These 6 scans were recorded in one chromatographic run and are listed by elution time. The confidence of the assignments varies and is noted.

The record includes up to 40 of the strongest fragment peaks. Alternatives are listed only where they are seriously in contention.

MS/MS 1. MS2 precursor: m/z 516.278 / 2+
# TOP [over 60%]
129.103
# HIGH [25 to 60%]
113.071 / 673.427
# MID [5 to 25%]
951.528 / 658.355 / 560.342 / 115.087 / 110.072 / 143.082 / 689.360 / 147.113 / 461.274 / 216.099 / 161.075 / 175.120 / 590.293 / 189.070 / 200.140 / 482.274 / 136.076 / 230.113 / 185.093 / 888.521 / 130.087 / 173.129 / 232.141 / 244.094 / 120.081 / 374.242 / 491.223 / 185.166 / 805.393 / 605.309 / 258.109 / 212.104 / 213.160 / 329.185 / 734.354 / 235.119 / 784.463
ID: GATIVVSGDGR
How sure: tentative
Next best: GATLVVSGDGR (tentative)
Annotated peaks for the leading candidate:
| m/z | ion |
|---|---|
| 175.12 | y1 |
| 212.10 | b3-H2O |
| 230.11 | b3 |
| 232.14 | y2 |
| 491.22 | y5 |
| 590.29 | y6 |
| 689.36 | y7 |
Looks chimeric with: AASQLVSAGVK/2 at m/z 515.80, with b2 143.08, y1 147.11, y4 374.24, y5 461.27, y6 560.34, y7 673.43, y9 888.52

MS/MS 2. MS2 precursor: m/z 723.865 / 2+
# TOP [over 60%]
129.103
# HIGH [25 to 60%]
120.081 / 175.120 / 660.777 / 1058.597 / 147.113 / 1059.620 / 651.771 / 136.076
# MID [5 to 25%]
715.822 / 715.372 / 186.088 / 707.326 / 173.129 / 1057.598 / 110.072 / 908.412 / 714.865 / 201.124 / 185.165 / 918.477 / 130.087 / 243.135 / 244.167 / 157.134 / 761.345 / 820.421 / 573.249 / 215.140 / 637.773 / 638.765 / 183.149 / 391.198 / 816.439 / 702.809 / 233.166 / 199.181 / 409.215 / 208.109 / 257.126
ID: QPVTLFGEDDVAR
How sure: fairly confident
Next best: none
Calculated monoisotopic mass: 1445.7151 Da
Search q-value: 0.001
Order not shown by the fragments: Q1-L5, G7-A12
Annotated peaks:
| m/z | ion |
|---|---|
| 120.08 | imm. F |
| 175.12 | y1 |
| 208.11 | b2-H2O |
| 409.22 | b4-NH3 |
| 714.87 | parent-H2O(2+) |
| 715.37 | parent-H2O(2+) M+1 |
| 761.35 | y7 |
| 908.41 | y8 |

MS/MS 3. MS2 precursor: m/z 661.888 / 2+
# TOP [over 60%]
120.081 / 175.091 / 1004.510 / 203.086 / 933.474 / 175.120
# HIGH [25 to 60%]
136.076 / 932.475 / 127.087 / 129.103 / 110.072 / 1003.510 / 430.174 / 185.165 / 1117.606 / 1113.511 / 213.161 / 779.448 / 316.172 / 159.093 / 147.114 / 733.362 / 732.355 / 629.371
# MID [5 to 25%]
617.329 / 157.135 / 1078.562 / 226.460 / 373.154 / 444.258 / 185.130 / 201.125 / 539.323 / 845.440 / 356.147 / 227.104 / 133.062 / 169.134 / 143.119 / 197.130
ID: AIPEEIILPATR
How sure: fairly confident
Next best: none
Calculated monoisotopic mass: 1321.7606 Da
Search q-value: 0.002
Order not shown by the fragments: A1-I2, P3-L8, P9-T11
Annotated peaks:
| m/z | ion |
|---|---|
| 157.14 | a2 |
| 175.12 | y1 |
| 185.13 | b2 |
| 444.26 | y4 |
| 539.32 | y5-H2O |

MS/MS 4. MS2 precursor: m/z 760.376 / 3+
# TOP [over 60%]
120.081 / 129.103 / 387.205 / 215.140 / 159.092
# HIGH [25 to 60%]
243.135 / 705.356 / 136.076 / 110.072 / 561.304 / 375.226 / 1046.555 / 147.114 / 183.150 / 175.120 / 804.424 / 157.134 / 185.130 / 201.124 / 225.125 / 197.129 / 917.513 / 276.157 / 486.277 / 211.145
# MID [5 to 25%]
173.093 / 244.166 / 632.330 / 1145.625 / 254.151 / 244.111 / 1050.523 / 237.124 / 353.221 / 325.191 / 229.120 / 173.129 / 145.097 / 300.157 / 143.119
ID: AIASISAGNDESIGTM[Oxidation]IADAIDK
How sure: tentative
Next best: none
Annotated peaks:
| m/z | ion |
|---|---|
| 129.10 | y1-H2O |
| 147.11 | y1 |
| 157.13 | a2 |
| 185.13 | b2 |
| 325.19 | b4-H2O |
| 375.23 | y3 |
| 632.33 | y6 |
| 1050.52 | y10 |
Looks chimeric with: ELMVELVSTVENR/2 at m/z 759.90, with y1 175.12, b2 243.14, y6 705.36, y7 804.42, y8 917.51, y9 1046.56, y10 1145.63

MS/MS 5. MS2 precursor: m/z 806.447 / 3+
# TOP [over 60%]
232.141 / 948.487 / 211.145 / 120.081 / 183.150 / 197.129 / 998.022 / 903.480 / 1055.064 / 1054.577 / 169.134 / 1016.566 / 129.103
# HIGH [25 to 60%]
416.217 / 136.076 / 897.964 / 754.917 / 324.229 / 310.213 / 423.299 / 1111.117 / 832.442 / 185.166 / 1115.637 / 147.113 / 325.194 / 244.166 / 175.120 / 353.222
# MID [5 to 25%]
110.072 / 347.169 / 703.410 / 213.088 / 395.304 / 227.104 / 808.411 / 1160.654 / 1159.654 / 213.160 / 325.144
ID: VPIIVTGNDFSTLYAPLIRDGR
How sure: fairly confident
Next best: none
Calculated monoisotopic mass: 2416.3114 Da
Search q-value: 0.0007
Order not shown by the fragments: V1-P2, G7-D9, F10-R19
Annotated peaks:
| m/z | ion |
|---|---|
| 120.08 | imm. F |
| 136.08 | imm. Y |
| 169.13 | a2 |
| 175.12 | y1 |
| 183.15 | int. PI-CO |
| 185.17 | int. IV-CO |
| 197.13 | b2 |
| 211.15 | int. PI |
| 213.16 | int. IV |
| 232.14 | y2 |
| 310.21 | b3 |
| 324.23 | int. PII |
| 347.17 | y3 |
| 395.30 | a4 |
| 423.30 | b4 |
| 754.92 | y13(2+) |
| 897.96 | y16(2+) |
| 948.49 | y17(2+) |
| 998.02 | y18(2+) |
| 1111.12 | y20(2+) |

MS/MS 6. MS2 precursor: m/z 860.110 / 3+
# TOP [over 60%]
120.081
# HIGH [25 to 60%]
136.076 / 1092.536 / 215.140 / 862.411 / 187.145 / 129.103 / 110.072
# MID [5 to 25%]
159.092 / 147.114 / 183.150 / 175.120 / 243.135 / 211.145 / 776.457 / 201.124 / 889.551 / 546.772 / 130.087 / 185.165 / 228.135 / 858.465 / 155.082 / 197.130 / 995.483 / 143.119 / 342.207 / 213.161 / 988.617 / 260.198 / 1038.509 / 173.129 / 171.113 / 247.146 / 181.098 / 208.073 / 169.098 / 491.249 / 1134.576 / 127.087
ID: IEVLLGSDDGGLAFVPGNFSVSAGEK
How sure: tentative
Next best: none
Annotated peaks:
| m/z | ion |
|---|---|
| 120.08 | imm. F |
| 129.10 | y1-H2O |
| 130.09 | y1-NH3 |
| 147.11 | y1 |
| 215.14 | a2 |
| 228.14 | int. GGL |
| 243.14 | b2 |
| 342.21 | b3 |
| 491.25 | y5 |
| 546.77 | y11(2+) |
| 995.48 | y10 |
| 1038.51 | b11-H2O |
| 1092.54 | y11 |

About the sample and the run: Cleavage enzyme: trypsin. Fragmentation was done with HCD.